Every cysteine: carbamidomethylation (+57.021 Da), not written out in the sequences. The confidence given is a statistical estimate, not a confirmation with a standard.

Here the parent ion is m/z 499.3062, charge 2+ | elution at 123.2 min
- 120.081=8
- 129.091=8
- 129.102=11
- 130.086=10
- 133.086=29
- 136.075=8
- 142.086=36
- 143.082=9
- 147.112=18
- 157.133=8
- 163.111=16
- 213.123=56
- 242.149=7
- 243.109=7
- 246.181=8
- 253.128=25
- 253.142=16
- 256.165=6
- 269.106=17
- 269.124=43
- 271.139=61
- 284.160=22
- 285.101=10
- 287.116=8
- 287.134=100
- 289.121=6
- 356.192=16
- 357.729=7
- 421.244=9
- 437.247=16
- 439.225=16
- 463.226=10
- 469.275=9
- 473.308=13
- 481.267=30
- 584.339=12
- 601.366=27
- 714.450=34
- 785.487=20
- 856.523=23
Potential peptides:
- (ac)-VAALQNLVK (probable, 85%)
- another sequence or form (unlikely, 15%)
Modifications: acetylation on the N-terminus
Elemental formula: C45H80N12O13
Theoretical neutral mass: 996.5968 Da
Precursor error: +1.1 ppm
Cleavages seen: 7 of 8
Source protein: Importin subunit beta-1 (KPNB1, Q14974)
Residues: 235-243
Organism: Homo sapiens
Precursor neutral mass: 996.598 Da
Residues the ladder does not order: N6-L7
Peak labels:
147.112	y1 +K
246.181	y2 +V
473.308	y4 +NL
601.366	y5 +Q
714.450	y6 +L
357.729	y6(2+)
785.487	y7 +A
856.523	y8 +A
142.086	b1 +(ac)-V
213.123	b2 +A
284.160	b3 +A
129.102	y1-H2O
130.086	y1-NH3
584.339	y5-NH3
256.165	a3
356.192	int. LQN
469.275	int. LQNL

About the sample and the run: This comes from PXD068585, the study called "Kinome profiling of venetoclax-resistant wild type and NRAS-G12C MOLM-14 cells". The sample was taken from Homo sapiens. The sample: strain: MOLM-14; material: cells; genotype: NRAS G12C; extract: multiplexed kinase inhibitor bead enrichment. Enzyme used for proteolysis: trypsin. How were the spectra acquired? On Q Exactive HF, using HCD.